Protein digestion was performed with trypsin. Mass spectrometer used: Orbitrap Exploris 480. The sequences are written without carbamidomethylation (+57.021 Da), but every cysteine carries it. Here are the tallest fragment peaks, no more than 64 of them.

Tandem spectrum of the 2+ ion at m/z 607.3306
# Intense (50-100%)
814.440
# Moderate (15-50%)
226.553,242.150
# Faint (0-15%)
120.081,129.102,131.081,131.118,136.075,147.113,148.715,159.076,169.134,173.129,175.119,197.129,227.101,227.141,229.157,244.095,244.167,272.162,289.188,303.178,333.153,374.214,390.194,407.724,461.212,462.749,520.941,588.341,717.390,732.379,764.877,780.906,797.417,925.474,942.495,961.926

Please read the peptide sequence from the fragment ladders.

A neutral mass of 1212.647 Da follows from the precursor at m/z 607.3306 with charge 2+.

For the y series, read from the C-terminus and start from water plus a proton (19.018):
y1 175.119: +156.101 = R
y2 303.178: +128.059 = Q
y3 374.214: +71.036 = A
y5 588.341: +214.127 = a gap that could be L/I + T
y6 717.390: +129.049 = E
y7 814.440: +97.050 = P
y8 942.495: +128.055 = Q
From the final y ion to the full peptide (MH+): 271.16 = a gap (residues unknown)

Beginning at a proton (1.007), read the b ions from the N-terminus:
b2 159.076: +158.069 = a gap that could be A + S, or G + T
b3 272.162: +113.086 = L/I

So far the sequence reads [158.069 Da]LQPE[214.127 Da]AQR, with masses in place of the unread parts. Any L could be I.

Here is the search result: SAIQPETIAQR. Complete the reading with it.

158.069: SA, 158.069 by calculation
214.127: TI, 214.132 by calculation
Its calculated mass is 1212.646 Da, and the precursor gives 1212.647.

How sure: 0.99
What each peak is: 814.440 -> y7 | 242.150 -> IQ internal | 942.495 -> y8 | 272.162 -> b3 | 462.749 -> y8-H2O++ | 374.214 -> y3 | 175.119 -> y1 | 588.341 -> y5 | 159.076 -> b2 | 925.474 -> y8-NH3 | 407.724 -> y7++ | 131.081 -> a2 | 303.178 -> y2 | 797.417 -> y7-NH3 | 244.167 -> a3 | 717.390 -> y6 | 227.101 -> PE internal